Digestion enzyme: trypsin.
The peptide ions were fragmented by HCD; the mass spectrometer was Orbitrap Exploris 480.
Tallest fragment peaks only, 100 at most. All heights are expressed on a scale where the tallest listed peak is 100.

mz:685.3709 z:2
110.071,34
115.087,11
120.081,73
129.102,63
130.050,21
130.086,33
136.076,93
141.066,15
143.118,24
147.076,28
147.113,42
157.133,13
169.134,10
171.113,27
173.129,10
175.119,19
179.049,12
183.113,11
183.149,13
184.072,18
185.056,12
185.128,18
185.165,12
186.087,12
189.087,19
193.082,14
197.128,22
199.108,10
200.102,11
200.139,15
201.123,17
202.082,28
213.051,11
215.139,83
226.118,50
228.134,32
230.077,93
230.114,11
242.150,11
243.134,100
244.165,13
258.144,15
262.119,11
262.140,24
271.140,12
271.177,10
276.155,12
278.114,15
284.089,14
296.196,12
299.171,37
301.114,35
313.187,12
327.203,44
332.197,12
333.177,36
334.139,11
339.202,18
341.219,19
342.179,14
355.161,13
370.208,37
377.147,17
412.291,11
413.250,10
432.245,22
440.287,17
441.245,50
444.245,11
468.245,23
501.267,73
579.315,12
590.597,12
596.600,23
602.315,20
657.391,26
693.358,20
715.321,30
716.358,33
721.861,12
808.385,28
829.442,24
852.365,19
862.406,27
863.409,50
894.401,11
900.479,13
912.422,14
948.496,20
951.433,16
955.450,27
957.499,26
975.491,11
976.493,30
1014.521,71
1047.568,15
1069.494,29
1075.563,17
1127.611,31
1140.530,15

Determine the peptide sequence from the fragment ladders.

Precursor: m/z 685.3709; charge: 2+; neutral mass: 1368.727 Da.

Beginning at water plus a proton (19.018), read the y ions from the C-terminus:
y1 147.113: +128.095 = K
y2 276.155: +129.042 = E
y4 501.267: +225.112 = a gap that could be P + Q
y5 602.315: +101.048 = T
y6 716.358: +114.043 = N
y7 829.442: +113.084 = L/I
y8 900.479: +71.037 = A
y9 957.499: +57.020 = G
y10 1014.521: +57.022 = G
y11 1127.611: +113.090 = L/I
From the last y ion up to MH+: 242.12 = a gap that could be E + L/I, or K + N

That gives {242.12}LGGALNT{225.112}EK; these steps do not settle the rest. Leu and Ile weigh the same, so both are written L.

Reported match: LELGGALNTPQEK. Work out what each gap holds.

- LE: calculated 242.127, observed 242.12
- PQ: calculated 225.111, observed 225.112
Whole peptide: calculated 1368.725 Da, measured 1368.727.

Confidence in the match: 99%
Interpreted peaks:
129.102	y1-H2O
130.086	y1-NH3
147.113	y1
186.087	GGA internal
215.139	a2
228.134	LGG internal
242.150	GAL internal
243.134	b2
258.144	y2-H2O
276.155	y2
299.171	ALN internal
355.161	PQE internal
501.267	y4
602.315	y5
716.358	y6
829.442	y7
900.479	y8
957.499	y9
1014.521	y10
1127.611	y11